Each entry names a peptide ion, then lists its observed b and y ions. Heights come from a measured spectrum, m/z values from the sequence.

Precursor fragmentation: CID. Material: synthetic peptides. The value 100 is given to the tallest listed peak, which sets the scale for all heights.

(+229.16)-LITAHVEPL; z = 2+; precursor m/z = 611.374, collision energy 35
m/z 497.300: 100 (b7++)
m/z 545.827: 48 (b8++)
m/z 993.593: 39 (b7)
m/z 229.155: 17 (y2)
m/z 864.550: 15 (b6)
m/z 383.245: 14 (b5++)
m/z 432.779: 13 (b6++)
m/z 765.482: 6 (b5)
m/z 879.493: 6 (y8)
m/z 628.423: 4 (b4)
m/z 440.250: 3 (y8++)
m/z 766.409: 3 (y7)
m/z 358.197: 2 (y3)
m/z 594.325: 2 (y5)
m/z 456.338: 1 (b2)
m/z 557.386: 1 (b3)

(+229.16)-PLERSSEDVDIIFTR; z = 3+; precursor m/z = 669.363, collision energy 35
m/z 649.403: 100 (y5)
m/z 679.344: 83 (b10++)
m/z 572.296: 67 (b8++)
m/z 735.885: 41 (b11++)
m/z 863.499: 39 (y7)
m/z 792.428: 36 (b12++)
m/z 916.486: 32 (b14++)
m/z 719.370: 20 (y12++)
m/z 865.962: 19 (b13++)
m/z 536.319: 18 (y4)
m/z 764.430: 18 (y6)
m/z 840.434: 16 (y14++)
m/z 569.350: 14 (b3)
m/z 514.782: 12 (b7++)
m/z 621.830: 12 (b9++)
m/z 641.320: 11 (y11++)
m/z 363.229: 9 (b4++)
m/z 423.235: 8 (y3)
m/z 978.525: 8 (y8)
m/z 406.745: 6 (b5++)
m/z 440.307: 6 (b2)
m/z 783.892: 6 (y13++)
m/z 489.766: 5 (y8++)
m/z 450.261: 4 (b6++)
m/z 554.288: 3 (y9++)
m/z 597.804: 3 (y10++)
m/z 725.451: 3 (b4)
m/z 812.483: 3 (b5)
m/z 899.515: 3 (b6)
m/z 1281.632: 3 (y11)
m/z 276.167: 2 (y2)
m/z 327.223: 2 (b1)
m/z 1028.557: 2 (b7)
m/z 1194.600: 2 (y10)
m/z 1107.568: 1 (y9)
m/z 1143.584: 1 (b8)

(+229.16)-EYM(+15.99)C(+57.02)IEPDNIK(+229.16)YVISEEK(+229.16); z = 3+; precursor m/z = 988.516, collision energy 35
m/z 841.000: 100 (y10++)
m/z 947.040: 72 (y12++)
m/z 934.470: 28 (b11++)
m/z 721.393: 24 (y4)
m/z 834.477: 20 (y5)
m/z 933.545: 20 (y6)
m/z 1065.536: 20 (b13++)
m/z 1071.469: 20 (b6)
m/z 1283.549: 20 (b8)
m/z 1096.609: 16 (y7)
m/z 376.276: 12 (y1)
m/z 505.318: 12 (y2)
m/z 727.437: 12 (y8++)
m/z 1016.002: 12 (b12++)
m/z 1122.078: 12 (b14++)
m/z 1294.637: 12 (b17++)
m/z 359.213: 8 (b1)
m/z 942.426: 8 (b5)
m/z 1011.562: 8 (y13++)
m/z 1068.104: 8 (y14++)
m/z 1148.119: 8 (y15++)
m/z 1221.637: 8 (y16++)
m/z 522.276: 4 (b2)
m/z 634.361: 4 (y3)
m/z 783.979: 4 (y9++)
m/z 1165.594: 4 (b15++)
m/z 1230.116: 4 (b16++)

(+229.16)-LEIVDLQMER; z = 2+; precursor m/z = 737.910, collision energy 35
m/z 676.345: 100 (y5)
m/z 799.476: 95 (b5)
m/z 472.297: 23 (b2)
m/z 1003.524: 17 (y8)
m/z 1132.567: 17 (y9)
m/z 585.381: 15 (b3)
m/z 684.449: 14 (b4)
m/z 1040.619: 13 (b7)
m/z 1300.702: 12 (b9)
m/z 890.440: 10 (y7)
m/z 343.254: 9 (b1)
m/z 912.560: 8 (b6)
m/z 791.372: 7 (y6)
m/z 1171.659: 4 (b8)
m/z 563.261: 3 (y4)
m/z 435.202: 1 (y3)

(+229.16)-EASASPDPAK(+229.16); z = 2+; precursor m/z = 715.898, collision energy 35
m/z 544.366: 100 (y3)
m/z 887.431: 94 (b7)
m/z 675.351: 25 (b5)
m/z 376.276: 17 (y1)
m/z 588.319: 10 (b4)
m/z 756.445: 10 (y5)
m/z 359.213: 7 (b1)
m/z 517.282: 6 (b3)
m/z 843.477: 6 (y6)
m/z 659.393: 5 (y4)
m/z 430.250: 4 (b2)
m/z 1001.547: 4 (y8)
m/z 914.514: 3 (y7)
m/z 1072.584: 3 (y9)
m/z 447.313: 2 (y2)
m/z 1055.521: 2 (b9)
m/z 457.761: 1 (y7++)
m/z 536.795: 1 (y9++)

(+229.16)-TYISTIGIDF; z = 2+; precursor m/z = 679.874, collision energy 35
m/z 1078.635: 100 (b8)
m/z 908.529: 80 (b6)
m/z 965.551: 65 (b7)
m/z 281.113: 47 (y2)
m/z 451.219: 30 (y4)
m/z 607.365: 25 (b3)
m/z 795.445: 23 (b5)
m/z 564.303: 18 (y5)
m/z 665.350: 12 (y6)
m/z 752.383: 12 (y7)
m/z 1193.661: 10 (b9)
m/z 694.397: 8 (b4)
m/z 494.281: 5 (b2)
m/z 394.197: 3 (y3)
m/z 865.467: 3 (y8)

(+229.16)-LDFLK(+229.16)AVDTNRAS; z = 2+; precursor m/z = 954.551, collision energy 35
m/z 1360.824: 100 (b8)
m/z 548.279: 87 (y5)
m/z 725.914: 81 (y11++)
m/z 902.030: 47 (b12++)
m/z 866.512: 45 (b11++)
m/z 458.281: 30 (b2)
m/z 1450.822: 23 (y11)
m/z 1075.692: 20 (b5)
m/z 680.916: 18 (b8++)
m/z 833.411: 15 (y8)
m/z 1146.729: 14 (b6)
m/z 1245.797: 13 (b7)
m/z 663.306: 12 (y6)
m/z 783.428: 11 (y12++)
m/z 788.461: 10 (b10++)
m/z 1190.669: 10 (y9)
m/z 605.350: 9 (b3)
m/z 1565.849: 9 (y12)
m/z 718.434: 8 (b4)
m/z 762.374: 7 (y7)
m/z 623.402: 6 (b7++)
m/z 343.254: 5 (b1)
m/z 1303.753: 5 (y10)
m/z 447.231: 3 (y4)
m/z 573.868: 3 (b6++)
m/z 652.380: 3 (y10++)
m/z 1575.915: 3 (b10)
m/z 595.838: 2 (y9++)
m/z 1461.872: 2 (b9)
m/z 731.440: 1 (b9++)

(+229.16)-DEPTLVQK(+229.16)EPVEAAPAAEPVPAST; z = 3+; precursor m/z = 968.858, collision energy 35
m/z 983.549: 100 (b14++)
m/z 1167.633: 88 (b18++)
m/z 1103.112: 56 (b17++)
m/z 939.478: 38 (y10)
m/z 375.187: 25 (y4)
m/z 948.030: 25 (b13++)
m/z 571.292: 16 (b3)
m/z 1067.593: 16 (b16++)
m/z 700.351: 12 (y7)
m/z 847.990: 12 (b11++)
m/z 749.930: 6 (b9++)
m/z 1010.515: 6 (y11)
m/z 1349.739: 6 (b22++)
m/z 685.408: 3 (b8++)
m/z 1216.160: 3 (b19++)

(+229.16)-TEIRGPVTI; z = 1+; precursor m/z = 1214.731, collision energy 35
m/z 755.477: 100 (y7)
m/z 729.446: 43 (b4)
m/z 1083.636: 19 (b8)
m/z 460.260: 17 (b2)
m/z 573.345: 17 (b3)
m/z 642.393: 15 (y6)
m/z 786.467: 9 (b5)
m/z 982.588: 6 (b7)
m/z 884.520: 3 (y8)

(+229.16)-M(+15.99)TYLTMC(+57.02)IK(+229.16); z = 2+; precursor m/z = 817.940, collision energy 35
m/z 881.479: 100 (y5)
m/z 376.276: 78 (y1)
m/z 994.563: 62 (y6)
m/z 649.390: 61 (y3)
m/z 1157.626: 52 (y7)
m/z 780.431: 51 (y4)
m/z 1258.674: 46 (y8)
m/z 754.401: 42 (b4)
m/z 1259.604: 37 (b8)
m/z 377.206: 30 (b1)
m/z 641.317: 28 (b3)
m/z 489.360: 27 (y2)
m/z 855.448: 21 (b5)
m/z 478.253: 15 (b2)
m/z 1146.520: 13 (b7)
m/z 986.489: 12 (b6)
m/z 629.840: 6 (y8++)
m/z 390.719: 2 (y4++)
m/z 441.243: 2 (y5++)

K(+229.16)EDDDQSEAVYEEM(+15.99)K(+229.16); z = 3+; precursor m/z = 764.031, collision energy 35
m/z 673.817: 100 (b10++)
m/z 944.460: 86 (y5)
m/z 624.283: 49 (b9++)
m/z 652.354: 48 (y3)
m/z 781.396: 43 (y4)
m/z 819.870: 41 (b12++)
m/z 884.392: 39 (b13++)
m/z 755.349: 34 (b11++)
m/z 523.311: 33 (y2)
m/z 665.824: 32 (y9++)
m/z 376.276: 31 (y1)
m/z 472.733: 28 (y5++)
m/z 524.243: 15 (b7++)
m/z 966.915: 15 (y14++)
m/z 717.362: 12 (b4)
m/z 1043.528: 12 (y6)
m/z 1346.627: 12 (b10)
m/z 602.335: 10 (b3)
m/z 729.853: 9 (y10++)
m/z 957.909: 9 (b14++)
m/z 522.268: 8 (y6++)
m/z 557.786: 8 (y7++)
m/z 588.765: 8 (b8++)
m/z 960.447: 8 (b6)
m/z 832.389: 7 (b5)
m/z 487.308: 6 (b2)
m/z 1114.565: 5 (y7)
m/z 1047.479: 4 (b7)
m/z 1247.559: 4 (b9)
m/z 326.681: 3 (y3++)
m/z 359.184: 3 (b4++)
m/z 416.698: 3 (b5++)
m/z 622.307: 3 (y8++)
m/z 902.393: 3 (y13++)
m/z 1176.522: 3 (b8)
m/z 391.202: 2 (y4++)
m/z 480.727: 2 (b6++)
m/z 787.366: 2 (y11++)
m/z 844.880: 2 (y12++)
m/z 1509.691: 2 (b11)
m/z 244.158: 1 (b2++)
m/z 262.159: 1 (y2++)

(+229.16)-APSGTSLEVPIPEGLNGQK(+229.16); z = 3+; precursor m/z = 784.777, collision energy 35
m/z 1071.588: 100 (b9)
m/z 536.303: 97 (y8++)
m/z 641.372: 70 (y10++)
m/z 1281.725: 53 (b11)
m/z 972.520: 20 (b8)
m/z 730.393: 10 (b6)
m/z 690.906: 9 (y11++)
m/z 675.399: 8 (y4)
m/z 376.276: 7 (y1)
m/z 643.361: 7 (b5)
m/z 561.356: 5 (y3)
m/z 845.504: 5 (y6)
m/z 504.334: 3 (y2)
m/z 843.477: 3 (b7)
m/z 301.207: 2 (b1)
m/z 423.256: 2 (y6++)
m/z 485.292: 2 (b3)
m/z 487.777: 2 (y7++)
m/z 755.427: 2 (y12++)
m/z 906.009: 2 (y15++)
m/z 974.547: 2 (y7)
m/z 542.314: 1 (b4)
m/z 855.485: 1 (y14++)
m/z 1026.562: 1 (y18++)

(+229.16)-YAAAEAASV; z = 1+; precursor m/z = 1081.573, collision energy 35
m/z 877.462: 100 (b7)
m/z 806.425: 88 (b6)
m/z 735.387: 69 (b5)
m/z 964.494: 53 (b8)
m/z 606.345: 26 (b4)
m/z 535.308: 22 (b3)
m/z 464.271: 14 (b2)
m/z 393.234: 8 (b1)

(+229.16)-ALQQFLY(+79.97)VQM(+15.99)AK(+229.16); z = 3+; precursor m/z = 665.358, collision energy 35
m/z 447.313: 100 (y2)
m/z 376.276: 77 (y1)
m/z 594.348: 73 (y3)
m/z 722.407: 57 (y4)
m/z 1173.591: 39 (b7)
m/z 930.561: 36 (b6)
m/z 817.477: 34 (b5)
m/z 411.241: 23 (y5++)
m/z 821.475: 23 (y5)
m/z 589.298: 20 (y7++)
m/z 1272.659: 20 (b8)
m/z 361.707: 18 (y4++)
m/z 670.409: 16 (b4)
m/z 532.756: 14 (y6++)
m/z 542.350: 14 (b3)
m/z 1064.505: 11 (y6)
m/z 297.678: 7 (y3++)
m/z 1400.718: 7 (b9)
m/z 414.291: 5 (b2)
m/z 726.862: 5 (y9++)
m/z 301.207: 2 (b1)
m/z 847.433: 2 (y11++)